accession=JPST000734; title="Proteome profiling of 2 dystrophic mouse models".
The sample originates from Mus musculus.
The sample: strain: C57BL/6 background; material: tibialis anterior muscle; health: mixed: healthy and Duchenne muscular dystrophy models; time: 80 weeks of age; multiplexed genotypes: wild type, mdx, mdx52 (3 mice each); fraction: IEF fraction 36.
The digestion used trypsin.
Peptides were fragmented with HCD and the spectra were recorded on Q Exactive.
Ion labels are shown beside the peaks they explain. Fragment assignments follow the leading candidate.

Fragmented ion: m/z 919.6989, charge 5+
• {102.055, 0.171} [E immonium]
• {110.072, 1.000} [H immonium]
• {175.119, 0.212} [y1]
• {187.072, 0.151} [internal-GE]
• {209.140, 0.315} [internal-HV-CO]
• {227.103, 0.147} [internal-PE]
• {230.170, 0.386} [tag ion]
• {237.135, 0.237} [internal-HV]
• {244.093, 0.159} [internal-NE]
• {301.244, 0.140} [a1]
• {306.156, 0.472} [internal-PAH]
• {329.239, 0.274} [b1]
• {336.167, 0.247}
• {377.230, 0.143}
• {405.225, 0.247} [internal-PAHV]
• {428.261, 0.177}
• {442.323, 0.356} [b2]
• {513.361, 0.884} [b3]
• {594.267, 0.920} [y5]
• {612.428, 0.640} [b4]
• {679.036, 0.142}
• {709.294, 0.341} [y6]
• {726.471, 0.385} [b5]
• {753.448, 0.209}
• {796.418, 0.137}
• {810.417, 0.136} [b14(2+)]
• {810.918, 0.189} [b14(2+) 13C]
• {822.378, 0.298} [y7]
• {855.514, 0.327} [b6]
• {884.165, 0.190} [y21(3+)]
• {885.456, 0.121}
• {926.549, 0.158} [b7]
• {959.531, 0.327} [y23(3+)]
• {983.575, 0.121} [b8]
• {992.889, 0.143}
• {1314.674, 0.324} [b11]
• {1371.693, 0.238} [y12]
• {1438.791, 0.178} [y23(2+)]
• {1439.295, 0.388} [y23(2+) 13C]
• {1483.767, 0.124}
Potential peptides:
1) [+229.1629]-VLAVNEAGESDPAHVPEPVLVK[+229.1629]DRLEPPELILDANM[+31.9898]AR (prob. 0.35)
Measured neutral mass: 4593.458 Da